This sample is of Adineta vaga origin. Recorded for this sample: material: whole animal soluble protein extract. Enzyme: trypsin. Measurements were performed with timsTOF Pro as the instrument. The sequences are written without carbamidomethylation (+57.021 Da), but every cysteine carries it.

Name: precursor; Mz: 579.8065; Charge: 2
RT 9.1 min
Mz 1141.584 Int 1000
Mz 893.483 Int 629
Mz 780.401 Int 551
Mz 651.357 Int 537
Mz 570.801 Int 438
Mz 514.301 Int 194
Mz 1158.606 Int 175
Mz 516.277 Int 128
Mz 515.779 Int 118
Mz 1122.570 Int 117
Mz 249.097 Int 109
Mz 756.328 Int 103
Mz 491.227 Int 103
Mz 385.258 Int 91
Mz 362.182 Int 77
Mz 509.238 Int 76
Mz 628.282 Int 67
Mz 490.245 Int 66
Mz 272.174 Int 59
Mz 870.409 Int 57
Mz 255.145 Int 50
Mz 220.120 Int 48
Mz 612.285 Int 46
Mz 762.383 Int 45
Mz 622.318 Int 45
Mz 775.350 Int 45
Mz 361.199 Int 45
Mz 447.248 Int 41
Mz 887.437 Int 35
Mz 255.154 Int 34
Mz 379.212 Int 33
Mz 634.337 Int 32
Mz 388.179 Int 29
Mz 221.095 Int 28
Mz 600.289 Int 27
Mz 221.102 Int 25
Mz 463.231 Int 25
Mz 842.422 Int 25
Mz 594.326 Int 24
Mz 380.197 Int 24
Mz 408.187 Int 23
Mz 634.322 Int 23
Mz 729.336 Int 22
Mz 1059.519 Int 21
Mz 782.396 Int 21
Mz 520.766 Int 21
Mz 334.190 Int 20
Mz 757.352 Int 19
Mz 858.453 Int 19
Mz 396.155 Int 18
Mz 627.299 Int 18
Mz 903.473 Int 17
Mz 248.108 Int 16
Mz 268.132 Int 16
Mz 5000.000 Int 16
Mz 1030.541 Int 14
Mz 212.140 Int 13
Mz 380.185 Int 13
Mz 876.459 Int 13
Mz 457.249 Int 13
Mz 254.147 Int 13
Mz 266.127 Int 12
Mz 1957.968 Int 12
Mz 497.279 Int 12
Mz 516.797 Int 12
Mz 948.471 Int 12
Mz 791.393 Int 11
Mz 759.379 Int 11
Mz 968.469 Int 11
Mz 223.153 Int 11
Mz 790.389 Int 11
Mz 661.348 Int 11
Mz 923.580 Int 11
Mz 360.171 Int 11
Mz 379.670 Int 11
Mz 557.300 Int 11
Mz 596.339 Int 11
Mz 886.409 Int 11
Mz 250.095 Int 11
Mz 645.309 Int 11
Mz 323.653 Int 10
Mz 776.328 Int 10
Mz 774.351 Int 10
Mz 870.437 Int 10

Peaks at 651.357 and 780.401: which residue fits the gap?
They sit 129.044 apart, and that matches glutamate (E) (residue mass 129.043).

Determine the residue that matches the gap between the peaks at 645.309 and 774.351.
Delta = 129.042; match: glutamate (E) (residue mass 129.043).

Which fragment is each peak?
272.174 y2 +PR, 385.258 y3 +L, 514.301 y4 +E, 651.357 y5 +H, 780.401 y6 +E, 893.483 y7 +L, 447.248 y7++, 1030.541 y8 +H, 515.779 y8++, 266.127 b2 +QH, 379.212 b3 +L, 645.309 b5 +EH, 774.351 b6 +E, 887.437 b7 +L, 255.145 y2-NH3, 497.279 y4-NH3, 634.337 y5-NH3, 762.383 y6-H2O, 876.459 y7-NH3, 249.097 b2-NH3, 361.199 b3-H2O, 362.182 b3-NH3, 490.245 b4-H2O, 491.227 b4-NH3, 627.299 b5-H2O, 628.282 b5-NH3, 756.328 b6-H2O, 870.409 b7-NH3, 570.801 precursor-H2O++, 1158.606 precursor, 380.197 internal HLE, 396.155 internal EHE, 509.238 internal LEHE, 516.277 y8++ M+1

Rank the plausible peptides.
{"QHLEHELPR": "99%"}

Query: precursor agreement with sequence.
Computed m/z 579.8044, giving +3.7 ppm error.

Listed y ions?
y2, y3, y4, y5, y6, y7 and y8.

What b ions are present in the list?
b2, b3, b5, b6 and b7.

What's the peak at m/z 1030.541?
Peak at m/z 1030.541, assigned y8: the last 8 residues (HLEHELPR), charge 1+.